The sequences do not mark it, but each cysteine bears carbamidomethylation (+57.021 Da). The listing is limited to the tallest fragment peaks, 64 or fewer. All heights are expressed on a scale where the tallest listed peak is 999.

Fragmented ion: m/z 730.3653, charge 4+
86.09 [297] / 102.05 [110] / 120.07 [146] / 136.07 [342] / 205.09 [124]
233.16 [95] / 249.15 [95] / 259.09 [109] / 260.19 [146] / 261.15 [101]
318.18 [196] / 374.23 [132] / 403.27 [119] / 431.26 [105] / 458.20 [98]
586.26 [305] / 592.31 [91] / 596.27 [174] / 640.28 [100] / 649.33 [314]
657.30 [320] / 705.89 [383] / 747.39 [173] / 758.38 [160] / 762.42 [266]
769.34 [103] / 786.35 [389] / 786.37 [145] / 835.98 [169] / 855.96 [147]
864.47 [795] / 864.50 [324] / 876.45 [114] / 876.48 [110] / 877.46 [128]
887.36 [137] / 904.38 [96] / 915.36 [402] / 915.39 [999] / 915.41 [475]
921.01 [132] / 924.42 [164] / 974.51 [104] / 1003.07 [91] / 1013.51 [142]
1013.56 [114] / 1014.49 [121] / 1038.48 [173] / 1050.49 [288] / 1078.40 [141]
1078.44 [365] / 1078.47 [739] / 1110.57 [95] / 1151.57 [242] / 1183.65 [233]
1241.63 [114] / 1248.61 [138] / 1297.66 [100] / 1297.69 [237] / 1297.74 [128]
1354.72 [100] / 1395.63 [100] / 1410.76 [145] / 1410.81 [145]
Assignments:
- 260.19: y2
- 318.18: int. LGF
- 458.20: b8++
- 586.26: b5
- 592.31: y10++
- 596.27: b10++
- 640.28: b6-NH3
- 649.33: y11++
- 657.30: b6
- 747.39: y6
- 762.42: y13++
- 786.35: b7
- 855.96: y15-NH3++
- 864.47: y15++
- 876.45: y7
- 915.39: b8
- 921.01: y16++
- 1013.51: y8
- 1078.44: b9
- 1297.66: y11
- 1395.63: b12
- 1410.76: y12
Likeliest peptide: GRQEDAEEYLGFILNGLHEEMLNLK (99%)
Molecular formula: C128H200N34O42S; Monoisotopic mass: 2917.4280 Da; Precursor mass error: +1.4 ppm; Bond coverage: 14 of 24; Organism: Homo sapiens; Observed mass: 2917.432 Da

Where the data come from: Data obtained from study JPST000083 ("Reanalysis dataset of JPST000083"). Taxonomy: Homo sapiens. Sample details: strain: 414C2 induced pluripotent stem cell line; material: cells. The proteins underwent trypsin digestion. Source instrument: TripleTOF 5600.